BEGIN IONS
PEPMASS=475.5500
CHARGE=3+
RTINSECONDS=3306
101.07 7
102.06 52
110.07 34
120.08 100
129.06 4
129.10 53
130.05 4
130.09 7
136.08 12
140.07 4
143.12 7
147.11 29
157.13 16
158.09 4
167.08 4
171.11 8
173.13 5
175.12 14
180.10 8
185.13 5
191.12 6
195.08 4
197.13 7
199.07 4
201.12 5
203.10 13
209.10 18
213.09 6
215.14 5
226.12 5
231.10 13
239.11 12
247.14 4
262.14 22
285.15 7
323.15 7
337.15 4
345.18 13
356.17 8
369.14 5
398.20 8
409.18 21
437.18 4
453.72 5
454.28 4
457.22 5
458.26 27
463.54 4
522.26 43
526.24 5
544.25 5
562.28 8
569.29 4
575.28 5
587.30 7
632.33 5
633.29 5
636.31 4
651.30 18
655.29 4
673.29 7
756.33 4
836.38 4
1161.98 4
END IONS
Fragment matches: 147.11 = y(1) +K, 262.14 = y(2) +D, 409.18 = y(3) +M(+15.99), 522.26 = y(4) +L, 651.30 = y(5) +E, 356.17 = b(3) +FAH, 457.22 = b(4) +T, 544.25 = b(5) +S, 673.29 = b(6) +E, 337.15 = b(6)^2, 129.10 = y(1)-H2O, 130.09 = y(1)-NH3, 345.18 = y(3)-CH4SO, 458.26 = y(4)-CH4SO, 587.30 = y(5)-CH4SO, 633.29 = y(5)-H2O, 526.24 = b(5)-H2O, 655.29 = b(6)-H2O, 756.33 = b(7)-H2O, 191.12 = a(2), 203.10 = ET-CO internal, 209.10 = AH internal, 213.09 = ET-H2O internal, 231.10 = ET internal, 239.11 = HT internal, 102.06 = E immonium, 110.07 = H immonium, 120.08 = F immonium
Peptide: FAHTSETELM(+15.99)DK (0.99)
PTMs: oxidation on M10; Precursor mass error: -0.5 ppm; From protein: Protein disulfide-isomerase (TRIADDRAFT_63251, B3RSE4); Protein positions: 157-168; Measured neutral mass: 1423.628 Da; Order not shown by the fragments: F1-H3

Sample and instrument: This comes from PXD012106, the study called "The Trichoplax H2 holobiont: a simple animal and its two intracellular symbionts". Material from Trichoplax sp. H2 was analysed. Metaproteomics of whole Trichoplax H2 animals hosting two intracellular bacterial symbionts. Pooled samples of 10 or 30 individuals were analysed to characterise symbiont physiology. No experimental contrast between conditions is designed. Sample details: material: whole animals. enzyme=trypsin. Instrument: Q Exactive; fragmentation: HCD.